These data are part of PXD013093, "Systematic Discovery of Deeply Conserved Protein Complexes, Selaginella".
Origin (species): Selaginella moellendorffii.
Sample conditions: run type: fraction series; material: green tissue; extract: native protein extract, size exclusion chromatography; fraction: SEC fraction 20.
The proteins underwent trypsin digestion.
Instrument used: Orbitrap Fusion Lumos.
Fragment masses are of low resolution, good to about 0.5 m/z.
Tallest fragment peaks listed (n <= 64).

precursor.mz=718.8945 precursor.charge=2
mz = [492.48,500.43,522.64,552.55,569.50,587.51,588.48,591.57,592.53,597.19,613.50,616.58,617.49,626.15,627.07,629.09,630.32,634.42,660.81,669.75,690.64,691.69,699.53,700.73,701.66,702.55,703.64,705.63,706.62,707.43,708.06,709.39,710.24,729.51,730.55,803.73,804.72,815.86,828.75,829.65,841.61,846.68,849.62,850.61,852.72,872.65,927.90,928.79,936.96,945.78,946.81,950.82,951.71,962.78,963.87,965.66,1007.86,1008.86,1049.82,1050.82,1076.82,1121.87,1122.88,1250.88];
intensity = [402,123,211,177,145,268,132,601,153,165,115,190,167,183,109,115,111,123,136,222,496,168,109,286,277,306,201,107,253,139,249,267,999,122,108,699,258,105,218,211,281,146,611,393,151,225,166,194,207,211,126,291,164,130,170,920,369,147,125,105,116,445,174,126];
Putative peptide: VSENGFLVVMLTK
Assignment confidence: 99%
Also possible: none found
Chemical formula: C65H109N15O19S | Mass error: -0.0 ppm | Cleavages seen: 10 of 12 | Order not fixed by the main ion series: L11-K13
Identified fragments: 492.48 y4; 591.57 y5; 592.53 y5 iso1; 626.15 y11 2+; 634.42 b6; 669.75 y12 2+; 690.64 y6; 691.69 y6 iso1; 710.24 precursor-H2O 2+; 729.51 b7-H2O; 803.73 y7; 804.72 y7 iso1; 846.68 b8; 945.78 b9; 946.81 b9 iso1; 950.82 y8; 951.71 y8 iso1; 1007.86 y9; 1008.86 y9 iso1; 1076.82 b10; 1121.87 y10; 1122.88 y10 iso1; 1250.88 y11